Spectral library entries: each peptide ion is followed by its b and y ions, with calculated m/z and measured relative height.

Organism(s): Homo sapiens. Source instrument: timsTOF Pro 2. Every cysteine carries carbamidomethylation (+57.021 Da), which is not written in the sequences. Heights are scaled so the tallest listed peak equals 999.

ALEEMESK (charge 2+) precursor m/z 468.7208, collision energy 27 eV
x=234.145 | h=159 | ion=y_2;
x=363.187 | h=181 | ion=y_3;
x=443.214 | h=137 | ion=b_4;
x=494.228 | h=453 | ion=y_4;
x=623.271 | h=468 | ion=y_5;
x=752.313 | h=999 | ion=y_6;
x=865.397 | h=134 | ion=y_7

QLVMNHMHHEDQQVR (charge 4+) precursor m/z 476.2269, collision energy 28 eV
x=341.218 | h=310 | ion=b_3;
x=402.246 | h=379 | ion=y_3;
x=456.220 | h=723 | ion=y_7²⁺;
x=524.750 | h=999 | ion=y_8²⁺;
x=530.305 | h=396 | ion=y_4;
x=645.331 | h=207 | ion=y_5;
x=686.798 | h=405 | ion=b_11²⁺;
x=715.821 | h=431 | ion=y_11²⁺;
x=774.374 | h=336 | ion=y_6;
x=781.341 | h=310 | ion=y_12²⁺;
x=911.433 | h=86 | ion=y_7

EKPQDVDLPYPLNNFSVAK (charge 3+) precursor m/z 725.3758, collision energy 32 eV
x=463.235 | h=506 | ion=b_8²⁺;
x=495.274 | h=999 | ion=y_9²⁺;
x=511.761 | h=456 | ion=b_9²⁺;
x=593.293 | h=518 | ion=b_10²⁺;
x=625.332 | h=703 | ion=y_11²⁺;
x=681.874 | h=666 | ion=y_12²⁺;
x=779.405 | h=703 | ion=y_7;
x=812.378 | h=567 | ion=b_7;
x=892.489 | h=123 | ion=y_8;
x=925.463 | h=271 | ion=b_8;
x=989.541 | h=444 | ion=y_9;
x=1185.579 | h=493 | ion=b_10

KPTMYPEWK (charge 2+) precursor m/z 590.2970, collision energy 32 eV
x=327.203 | h=512 | ion=b_3;
x=333.192 | h=999 | ion=y_2;
x=458.243 | h=275 | ion=b_4;
x=462.235 | h=799 | ion=y_3;
x=559.287 | h=887 | ion=y_4;
x=621.307 | h=749 | ion=b_5;
x=718.359 | h=637 | ion=b_6;
x=722.351 | h=300 | ion=y_5;
x=847.402 | h=400 | ion=b_7;
x=853.391 | h=475 | ion=y_6;
x=954.439 | h=624 | ion=y_7;
x=1051.492 | h=262 | ion=y_8

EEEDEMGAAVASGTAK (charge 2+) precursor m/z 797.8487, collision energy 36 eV
x=259.092 | h=454 | ion=b_2;
x=376.219 | h=465 | ion=y_4;
x=388.135 | h=568 | ion=b_3;
x=463.251 | h=386 | ion=y_5;
x=503.162 | h=272 | ion=b_4;
x=534.288 | h=999 | ion=y_6;
x=632.205 | h=329 | ion=b_5;
x=633.357 | h=307 | ion=y_7;
x=704.394 | h=726 | ion=y_8;
x=763.245 | h=114 | ion=b_6;
x=775.431 | h=114 | ion=y_9;
x=820.267 | h=261 | ion=b_7;
x=832.452 | h=659 | ion=y_10;
x=891.304 | h=443 | ion=b_8;
x=962.341 | h=125 | ion=b_9;
x=963.493 | h=114 | ion=y_11;
x=1061.409 | h=284 | ion=b_10;
x=1207.562 | h=511 | ion=y_13

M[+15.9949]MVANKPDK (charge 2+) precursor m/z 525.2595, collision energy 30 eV
x=262.140 | h=432 | ion=y_2;
x=279.083 | h=163 | ion=b_2;
x=359.193 | h=751 | ion=y_3;
x=378.152 | h=531 | ion=b_3;
x=449.189 | h=198 | ion=b_4;
x=487.287 | h=446 | ion=y_4;
x=563.232 | h=71 | ion=b_5;
x=601.330 | h=149 | ion=y_5;
x=672.367 | h=999 | ion=y_6;
x=691.327 | h=354 | ion=b_6;
x=771.436 | h=617 | ion=y_7;
x=902.476 | h=156 | ion=y_8;
x=903.406 | h=170 | ion=b_8

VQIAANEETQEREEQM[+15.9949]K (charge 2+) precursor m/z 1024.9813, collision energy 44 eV
x=228.134 | h=262 | ion=b_2;
x=294.148 | h=587 | ion=y_2;
x=422.207 | h=999 | ion=y_3;
x=483.293 | h=450 | ion=b_5;
x=597.336 | h=824 | ion=b_6;
x=726.378 | h=462 | ion=b_7;
x=836.393 | h=250 | ion=y_6;
x=1213.570 | h=487 | ion=b_11

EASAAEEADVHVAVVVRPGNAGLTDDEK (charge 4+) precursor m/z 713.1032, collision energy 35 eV
x=276.155 | h=645 | ion=y_2;
x=359.156 | h=645 | ion=b_4;
x=391.182 | h=815 | ion=y_3;
x=430.193 | h=338 | ion=b_5;
x=506.209 | h=415 | ion=y_4;
x=558.762 | h=845 | ion=y_11²⁺;
x=559.236 | h=676 | ion=b_6;
x=607.257 | h=630 | ion=y_5;
x=735.881 | h=707 | ion=y_14²⁺;
x=777.362 | h=415 | ion=y_7;
x=785.415 | h=768 | ion=y_15²⁺;
x=820.934 | h=999 | ion=y_16²⁺;
x=870.468 | h=353 | ion=y_17²⁺;
x=938.997 | h=184 | ion=y_18²⁺;
x=988.532 | h=154 | ion=y_19²⁺;
x=1081.564 | h=415 | ion=y_21²⁺

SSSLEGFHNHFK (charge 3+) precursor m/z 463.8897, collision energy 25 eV
x=294.181 | h=863 | ion=y_2;
x=431.240 | h=444 | ion=y_3;
x=443.720 | h=679 | ion=y_7²⁺;
x=508.241 | h=629 | ion=y_8²⁺;
x=545.283 | h=382 | ion=y_4;
x=564.783 | h=999 | ion=y_9²⁺;
x=608.299 | h=308 | ion=y_10²⁺;
x=682.342 | h=666 | ion=y_5;
x=829.410 | h=308 | ion=y_6;
x=886.432 | h=148 | ion=y_7;
x=1015.474 | h=592 | ion=y_8

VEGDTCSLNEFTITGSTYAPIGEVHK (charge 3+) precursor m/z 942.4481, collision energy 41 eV
x=229.118 | h=756 | ion=b_2;
x=286.140 | h=364 | ion=b_3;
x=383.240 | h=661 | ion=y_3;
x=390.224 | h=891 | ion=y_7²⁺;
x=401.167 | h=472 | ion=b_4;
x=425.743 | h=729 | ion=y_8²⁺;
x=502.214 | h=770 | ion=b_5;
x=557.798 | h=540 | ion=y_10²⁺;
x=569.304 | h=580 | ion=y_5;
x=601.314 | h=283 | ion=y_11²⁺;
x=629.825 | h=567 | ion=y_12²⁺;
x=662.245 | h=526 | ion=b_6;
x=680.349 | h=918 | ion=y_13²⁺;
x=779.441 | h=851 | ion=y_7;
x=850.478 | h=378 | ion=y_8;
x=862.361 | h=297 | ion=b_8;
x=976.404 | h=175 | ion=b_9;
x=1013.541 | h=729 | ion=y_9;
x=1039.034 | h=999 | ion=y_19²⁺;
x=1082.550 | h=864 | ion=y_20²⁺;
x=1105.447 | h=297 | ion=b_10;
x=1201.621 | h=567 | ion=y_11;
x=1213.089 | h=648 | ion=y_22²⁺;
x=1359.690 | h=135 | ion=y_13;
x=1466.647 | h=364 | ion=b_13

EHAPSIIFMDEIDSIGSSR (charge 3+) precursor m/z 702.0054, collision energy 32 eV
x=262.151 | h=306 | ion=y_2;
x=267.109 | h=300 | ion=b_2;
x=303.664 | h=140 | ion=y_6²⁺;
x=338.146 | h=120 | ion=b_3;
x=349.183 | h=320 | ion=y_3;
x=374.703 | h=266 | ion=b_7²⁺;
x=406.204 | h=686 | ion=y_4;
x=448.237 | h=306 | ion=b_8²⁺;
x=513.758 | h=333 | ion=b_9²⁺;
x=519.289 | h=326 | ion=y_5;
x=522.231 | h=166 | ion=b_5;
x=571.271 | h=400 | ion=b_10²⁺;
x=605.274 | h=486 | ion=y_11²⁺;
x=606.321 | h=999 | ion=y_6;
x=635.315 | h=839 | ion=b_6;
x=635.792 | h=346 | ion=b_11²⁺;
x=678.809 | h=426 | ion=y_12²⁺;
x=692.334 | h=166 | ion=b_12²⁺;
x=721.348 | h=646 | ion=y_7;
x=748.399 | h=519 | ion=b_7;
x=749.848 | h=406 | ion=b_13²⁺;
x=834.432 | h=546 | ion=y_8;
x=835.409 | h=146 | ion=y_15²⁺;
x=895.467 | h=353 | ion=b_8;
x=919.454 | h=80 | ion=y_17²⁺;
x=963.474 | h=280 | ion=y_9;
x=1078.501 | h=293 | ion=y_10;
x=1141.535 | h=226 | ion=b_10;
x=1209.542 | h=87 | ion=y_11

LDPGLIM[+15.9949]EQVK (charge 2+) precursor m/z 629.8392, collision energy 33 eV
x=374.240 | h=785 | ion=y_3;
x=383.193 | h=660 | ion=b_4;
x=496.277 | h=678 | ion=b_5;
x=503.282 | h=589 | ion=y_4;
x=650.318 | h=767 | ion=y_5;
x=763.402 | h=999 | ion=y_6;
x=876.486 | h=482 | ion=y_7;
x=885.439 | h=178 | ion=b_8;
x=933.507 | h=464 | ion=y_8;
x=1030.560 | h=589 | ion=y_9